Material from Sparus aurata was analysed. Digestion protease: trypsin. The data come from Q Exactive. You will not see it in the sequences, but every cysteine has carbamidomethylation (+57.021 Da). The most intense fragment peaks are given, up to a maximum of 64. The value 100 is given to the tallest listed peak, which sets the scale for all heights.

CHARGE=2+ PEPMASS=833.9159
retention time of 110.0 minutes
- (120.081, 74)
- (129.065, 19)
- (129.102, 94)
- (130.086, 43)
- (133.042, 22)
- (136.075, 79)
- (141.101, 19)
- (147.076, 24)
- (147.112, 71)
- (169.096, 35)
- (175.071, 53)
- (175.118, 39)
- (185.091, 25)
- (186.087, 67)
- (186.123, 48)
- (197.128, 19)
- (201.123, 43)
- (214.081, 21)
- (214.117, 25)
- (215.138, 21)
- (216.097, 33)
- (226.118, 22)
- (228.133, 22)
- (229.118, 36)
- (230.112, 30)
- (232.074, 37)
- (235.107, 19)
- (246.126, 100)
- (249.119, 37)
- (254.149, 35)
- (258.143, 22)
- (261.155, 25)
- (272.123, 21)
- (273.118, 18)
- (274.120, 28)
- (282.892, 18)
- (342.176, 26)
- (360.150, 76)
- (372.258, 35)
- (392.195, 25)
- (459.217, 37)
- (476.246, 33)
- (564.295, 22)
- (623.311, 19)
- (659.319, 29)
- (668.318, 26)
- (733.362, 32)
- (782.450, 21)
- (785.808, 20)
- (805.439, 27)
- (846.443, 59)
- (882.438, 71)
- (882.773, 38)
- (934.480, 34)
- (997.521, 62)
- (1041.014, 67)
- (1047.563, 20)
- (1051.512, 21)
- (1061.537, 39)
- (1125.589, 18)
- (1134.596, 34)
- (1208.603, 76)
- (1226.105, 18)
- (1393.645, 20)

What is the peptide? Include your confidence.
SSGQVFSQINNLMNK
Estimated confidence: very high

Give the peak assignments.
{"129.102": "y1-H2O+", "360.150": "b4+", "1208.603": "y10+", "120.081": "immonium F", "147.112": "y1+", "846.443": "y7+", "175.071": "b2+", "130.086": "y1-NH3+", "1061.537": "y9+", "459.217": "b5+", "476.246": "internal FSQI", "733.362": "y6+", "342.176": "internal INN", "392.195": "y3+", "261.155": "y2+", "147.076": "a2+", "214.081": "b3-H2O+", "273.118": "internal SGQ"}

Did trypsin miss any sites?
There are none.

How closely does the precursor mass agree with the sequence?
Since the calculated m/z is 833.9145, the error works out to +1.7 ppm.

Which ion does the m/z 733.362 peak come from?
The peak at m/z 733.362 comes from y6+, that is, the last 6 residues (NNLMNK), charge 1+.

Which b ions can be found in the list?
b2, b4 and b5.